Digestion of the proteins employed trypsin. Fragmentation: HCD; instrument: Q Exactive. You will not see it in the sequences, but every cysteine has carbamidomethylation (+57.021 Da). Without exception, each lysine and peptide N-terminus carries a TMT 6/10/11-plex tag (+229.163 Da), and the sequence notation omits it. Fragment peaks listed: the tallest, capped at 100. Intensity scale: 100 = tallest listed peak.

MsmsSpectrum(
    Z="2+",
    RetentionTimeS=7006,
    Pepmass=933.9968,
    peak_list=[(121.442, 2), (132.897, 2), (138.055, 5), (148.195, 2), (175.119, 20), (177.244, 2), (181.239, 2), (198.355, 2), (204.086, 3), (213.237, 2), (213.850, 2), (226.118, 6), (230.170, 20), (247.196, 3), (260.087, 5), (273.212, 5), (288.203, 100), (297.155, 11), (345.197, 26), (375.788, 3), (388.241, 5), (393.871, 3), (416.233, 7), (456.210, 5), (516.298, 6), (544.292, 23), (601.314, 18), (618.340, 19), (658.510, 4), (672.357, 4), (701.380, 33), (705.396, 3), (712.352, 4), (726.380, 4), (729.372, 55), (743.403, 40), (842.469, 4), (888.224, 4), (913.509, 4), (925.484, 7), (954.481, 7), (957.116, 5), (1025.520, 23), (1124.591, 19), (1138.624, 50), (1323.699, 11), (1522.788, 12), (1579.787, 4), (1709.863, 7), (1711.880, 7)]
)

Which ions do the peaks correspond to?
175.119 = y1, 288.203 = y2, 743.403 = y7, 842.469 = y8, 913.509 = y9, 1138.624 = y11, 1323.699 = y13, 726.380 = y14(2+), 1522.788 = y15, 345.197 = b1, 416.233 = b2, 544.292 = b3, 601.314 = b4, 729.372 = b5, 954.481 = b7, 1025.520 = b8, 1124.591 = b9, 1579.787 = b14, 712.352 = b5-NH3, 388.241 = a2, 516.298 = a3, 701.380 = a5, 925.484 = parent-NH3(2+), 226.118 = internal QP, 260.087 = internal SGD, 297.155 = internal PQA, 456.210 = internal PVSGD, 230.170 = cleaved tag

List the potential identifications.
1. DAQGQPQAVPVSGDLR (confidence 99%)

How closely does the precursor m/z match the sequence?
Error -0.4 ppm vs. calculated m/z 933.9972.